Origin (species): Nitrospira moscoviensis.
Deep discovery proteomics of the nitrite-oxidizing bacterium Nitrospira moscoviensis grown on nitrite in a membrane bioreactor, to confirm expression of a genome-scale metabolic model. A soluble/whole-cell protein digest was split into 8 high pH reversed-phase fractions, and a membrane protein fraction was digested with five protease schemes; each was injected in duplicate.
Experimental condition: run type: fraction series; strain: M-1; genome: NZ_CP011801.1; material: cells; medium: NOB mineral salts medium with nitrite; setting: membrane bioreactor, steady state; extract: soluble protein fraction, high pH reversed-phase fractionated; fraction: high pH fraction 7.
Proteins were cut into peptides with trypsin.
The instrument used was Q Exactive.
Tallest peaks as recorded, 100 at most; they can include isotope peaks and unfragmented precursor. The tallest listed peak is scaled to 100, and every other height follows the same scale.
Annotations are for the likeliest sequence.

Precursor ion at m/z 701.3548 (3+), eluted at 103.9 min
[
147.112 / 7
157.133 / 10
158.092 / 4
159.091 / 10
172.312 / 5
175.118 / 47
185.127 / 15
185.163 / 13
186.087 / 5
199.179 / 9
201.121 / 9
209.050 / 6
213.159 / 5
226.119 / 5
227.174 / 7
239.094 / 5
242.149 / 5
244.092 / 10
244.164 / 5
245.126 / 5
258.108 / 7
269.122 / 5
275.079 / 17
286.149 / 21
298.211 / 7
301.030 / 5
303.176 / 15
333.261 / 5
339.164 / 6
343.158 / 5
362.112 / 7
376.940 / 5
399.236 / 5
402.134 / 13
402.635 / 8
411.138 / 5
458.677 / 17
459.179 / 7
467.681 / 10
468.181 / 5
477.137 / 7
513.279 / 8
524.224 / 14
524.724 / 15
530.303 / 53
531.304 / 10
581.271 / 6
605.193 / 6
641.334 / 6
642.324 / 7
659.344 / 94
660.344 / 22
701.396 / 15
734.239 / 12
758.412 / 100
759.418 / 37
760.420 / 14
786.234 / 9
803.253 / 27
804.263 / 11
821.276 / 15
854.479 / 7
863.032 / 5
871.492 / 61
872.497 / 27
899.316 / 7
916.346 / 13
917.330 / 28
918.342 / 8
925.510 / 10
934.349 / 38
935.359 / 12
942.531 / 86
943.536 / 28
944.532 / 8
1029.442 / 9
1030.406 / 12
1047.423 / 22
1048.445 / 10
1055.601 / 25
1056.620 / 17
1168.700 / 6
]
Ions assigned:
| m/z | ion |
|---|---|
| 175.118 | y1 |
| 303.176 | y2 |
| 530.303 | y4 |
| 659.344 | y5 |
| 758.412 | y6 |
| 871.492 | y7 |
| 942.531 | y8 |
| 1168.700 | y10 |
| 275.079 | b2 |
| 362.112 | b3 |
| 477.137 | b4 |
| 605.193 | b5 |
| 734.239 | b6 |
| 821.276 | b7 |
| 934.349 | b8 |
| 1047.423 | b9 |
| 158.092 | y1-NH3 |
| 286.149 | y2-NH3 |
| 399.236 | y3-NH3 |
| 513.279 | y4-NH3 |
| 641.334 | y5-H2O |
| 642.324 | y5-NH3 |
| 925.510 | y8-NH3 |
| 803.253 | b7-H2O |
| 916.346 | b8-H2O |
| 917.330 | b8-NH3 |
| 1030.406 | b9-NH3 |
| 157.133 | internal LA-CO |
| 185.127 | internal LA |
| 185.163 | internal LV-CO |
| 199.179 | internal LL-CO |
| 201.121 | internal SL |
| 213.159 | internal LV |
| 227.174 | internal LL |
| 242.149 | internal LQ |
| 244.092 | internal DQ |
| 258.108 | internal QE |
| 298.211 | internal LLA |
| 343.158 | internal VEN |
| 531.304 | y4 isotope |
| 660.344 | y5 isotope |
| 759.418 | y6 isotope |
| 760.420 | y6 2nd isotope |
| 804.263 | b7-H2O isotope |
| 872.497 | y7 isotope |
| 918.342 | b8-NH3 isotope |
| 935.359 | b8 isotope |
| 943.536 | y8 isotope |
| 944.532 | y8 2nd isotope |
Interpretation: NC(cam)SDQESLLLALVENLQR, 0.99
Modified residues: carbamidomethylation on C2; Elemental formula: C87H148N26O32S; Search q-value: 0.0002; From protein: Chromosomal partitioning protein ParB (parB, A0A0K2G720); Location: 104-121; Organism: Nitrospira moscoviensis; Neutral mass: 2101.043 Da; Order taken from the database: N1-C2, N15-L16